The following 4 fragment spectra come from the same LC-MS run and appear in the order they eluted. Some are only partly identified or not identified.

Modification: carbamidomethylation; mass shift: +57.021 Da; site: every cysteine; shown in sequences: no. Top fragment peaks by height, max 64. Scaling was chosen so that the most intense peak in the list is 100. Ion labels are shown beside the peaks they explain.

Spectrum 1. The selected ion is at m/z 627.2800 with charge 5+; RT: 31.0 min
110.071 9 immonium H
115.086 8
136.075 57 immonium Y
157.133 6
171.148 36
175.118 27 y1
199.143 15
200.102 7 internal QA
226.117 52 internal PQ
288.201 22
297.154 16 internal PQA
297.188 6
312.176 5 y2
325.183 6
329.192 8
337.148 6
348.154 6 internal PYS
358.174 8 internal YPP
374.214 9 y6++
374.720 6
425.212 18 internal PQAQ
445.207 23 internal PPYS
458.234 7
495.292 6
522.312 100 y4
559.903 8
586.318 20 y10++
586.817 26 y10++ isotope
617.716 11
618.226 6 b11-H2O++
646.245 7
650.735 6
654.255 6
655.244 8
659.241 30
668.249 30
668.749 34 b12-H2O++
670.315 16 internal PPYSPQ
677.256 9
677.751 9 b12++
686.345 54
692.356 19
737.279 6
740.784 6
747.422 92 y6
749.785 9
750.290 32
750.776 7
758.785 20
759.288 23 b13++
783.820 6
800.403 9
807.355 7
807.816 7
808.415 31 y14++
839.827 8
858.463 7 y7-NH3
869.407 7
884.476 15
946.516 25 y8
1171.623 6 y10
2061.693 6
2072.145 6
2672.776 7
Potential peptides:
1. EDSSGMHHEN[+0.9840]QTYPPYSPQAQPQPIHR - 0.35
2. EDSSGMHHENQTYPPYSPQAQPQPIHR selected as M+1 - 0.35
3. EDSSGMHHENQ[+0.9840]TYPPYSPQAQPQPIHR - 0.20

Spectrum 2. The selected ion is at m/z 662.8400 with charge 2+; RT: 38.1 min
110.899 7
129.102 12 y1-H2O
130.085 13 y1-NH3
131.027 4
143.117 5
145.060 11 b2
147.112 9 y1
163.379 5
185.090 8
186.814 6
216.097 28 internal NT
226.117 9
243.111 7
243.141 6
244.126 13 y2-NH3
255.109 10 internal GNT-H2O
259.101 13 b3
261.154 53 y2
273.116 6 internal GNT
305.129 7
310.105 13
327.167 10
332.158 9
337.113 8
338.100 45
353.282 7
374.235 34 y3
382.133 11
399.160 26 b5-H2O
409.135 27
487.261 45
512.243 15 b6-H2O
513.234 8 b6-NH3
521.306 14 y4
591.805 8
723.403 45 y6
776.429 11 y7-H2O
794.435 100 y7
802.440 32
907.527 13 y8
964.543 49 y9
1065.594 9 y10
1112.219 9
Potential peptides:
1. SGNTGIATTFINK selected as M+1 - 0.90

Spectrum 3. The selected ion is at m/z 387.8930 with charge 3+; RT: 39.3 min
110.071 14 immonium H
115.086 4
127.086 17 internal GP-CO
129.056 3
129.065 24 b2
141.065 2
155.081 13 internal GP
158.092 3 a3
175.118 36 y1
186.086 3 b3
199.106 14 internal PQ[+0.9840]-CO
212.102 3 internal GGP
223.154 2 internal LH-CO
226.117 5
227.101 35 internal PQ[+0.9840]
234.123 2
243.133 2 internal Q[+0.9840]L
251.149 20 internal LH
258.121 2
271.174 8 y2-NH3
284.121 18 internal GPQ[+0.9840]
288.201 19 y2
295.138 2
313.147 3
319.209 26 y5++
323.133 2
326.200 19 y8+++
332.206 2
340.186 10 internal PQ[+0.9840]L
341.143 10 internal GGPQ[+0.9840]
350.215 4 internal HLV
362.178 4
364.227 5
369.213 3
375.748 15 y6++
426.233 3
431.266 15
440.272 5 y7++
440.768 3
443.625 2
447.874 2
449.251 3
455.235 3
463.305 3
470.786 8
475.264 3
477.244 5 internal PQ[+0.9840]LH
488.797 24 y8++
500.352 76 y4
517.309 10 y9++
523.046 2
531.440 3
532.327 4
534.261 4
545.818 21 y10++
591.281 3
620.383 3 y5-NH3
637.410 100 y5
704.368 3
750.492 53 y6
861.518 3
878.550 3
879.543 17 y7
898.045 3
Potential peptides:
1. AGGPQ[+0.9840]LHLVIR - 0.99

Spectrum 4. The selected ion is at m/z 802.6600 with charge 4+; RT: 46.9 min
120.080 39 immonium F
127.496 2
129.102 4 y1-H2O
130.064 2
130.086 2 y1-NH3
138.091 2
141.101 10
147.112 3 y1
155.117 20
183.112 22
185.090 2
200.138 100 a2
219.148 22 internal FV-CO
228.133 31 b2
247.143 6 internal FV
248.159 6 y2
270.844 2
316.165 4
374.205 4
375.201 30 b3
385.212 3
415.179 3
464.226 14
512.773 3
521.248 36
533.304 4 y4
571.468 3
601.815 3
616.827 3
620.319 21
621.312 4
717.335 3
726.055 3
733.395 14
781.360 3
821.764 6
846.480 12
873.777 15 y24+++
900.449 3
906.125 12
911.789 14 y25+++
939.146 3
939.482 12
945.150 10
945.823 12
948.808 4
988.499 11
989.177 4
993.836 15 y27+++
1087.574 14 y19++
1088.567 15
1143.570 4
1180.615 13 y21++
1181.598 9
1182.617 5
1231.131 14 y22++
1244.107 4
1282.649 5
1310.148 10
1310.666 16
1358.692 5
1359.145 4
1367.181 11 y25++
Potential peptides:
1. NIFVNGTTGEGLSLSVSERRQVAEEWVTK selected as M+1 - 0.85

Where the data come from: The sample material stems from Homo sapiens. Enzymatic digestion was performed using trypsin. How were the ions fragmented? By HCD.